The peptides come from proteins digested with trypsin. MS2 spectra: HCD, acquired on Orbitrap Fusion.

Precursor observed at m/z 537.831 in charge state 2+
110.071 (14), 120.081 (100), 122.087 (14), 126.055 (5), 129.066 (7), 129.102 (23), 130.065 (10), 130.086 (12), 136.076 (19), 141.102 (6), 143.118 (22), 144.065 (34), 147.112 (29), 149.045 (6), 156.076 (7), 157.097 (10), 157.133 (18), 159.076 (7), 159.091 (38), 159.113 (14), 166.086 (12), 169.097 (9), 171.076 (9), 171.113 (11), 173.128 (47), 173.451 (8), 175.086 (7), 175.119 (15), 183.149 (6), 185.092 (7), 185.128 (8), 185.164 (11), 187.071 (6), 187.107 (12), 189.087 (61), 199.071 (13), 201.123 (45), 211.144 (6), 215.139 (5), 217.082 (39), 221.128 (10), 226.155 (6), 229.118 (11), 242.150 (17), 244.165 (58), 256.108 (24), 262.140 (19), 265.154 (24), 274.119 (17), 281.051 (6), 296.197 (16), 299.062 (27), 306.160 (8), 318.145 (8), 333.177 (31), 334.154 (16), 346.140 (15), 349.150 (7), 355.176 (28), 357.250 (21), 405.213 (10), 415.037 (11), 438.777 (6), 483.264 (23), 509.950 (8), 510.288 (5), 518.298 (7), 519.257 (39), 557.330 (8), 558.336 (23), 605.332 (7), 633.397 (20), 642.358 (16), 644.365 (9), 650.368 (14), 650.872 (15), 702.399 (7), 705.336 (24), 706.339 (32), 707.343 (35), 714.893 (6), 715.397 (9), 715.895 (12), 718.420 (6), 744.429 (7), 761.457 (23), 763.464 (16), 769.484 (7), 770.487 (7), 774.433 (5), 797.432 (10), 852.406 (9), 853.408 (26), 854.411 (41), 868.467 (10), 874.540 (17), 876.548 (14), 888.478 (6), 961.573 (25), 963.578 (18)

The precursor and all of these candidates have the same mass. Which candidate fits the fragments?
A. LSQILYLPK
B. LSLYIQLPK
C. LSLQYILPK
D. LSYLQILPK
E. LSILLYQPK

The answer is LSLQYILPK, option C. b and y ions matched: 8 for A, 8 for B, 10 for C, 8 for D and 6 for E.

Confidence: 99%
Assignments:
129.10: y1-H2O
130.09: y1-NH3
136.08: imm(Y)
147.11: y1
173.13: a2
201.12: b2
226.16: y2-H2O
244.17: y2
296.20: b3-H2O
357.25: y3
405.21: internal LQY
518.30: internal LQYI
605.33: b5
633.40: y5
718.42: b6
744.43: y6-NH3
761.46: y6
874.54: y7
961.57: y8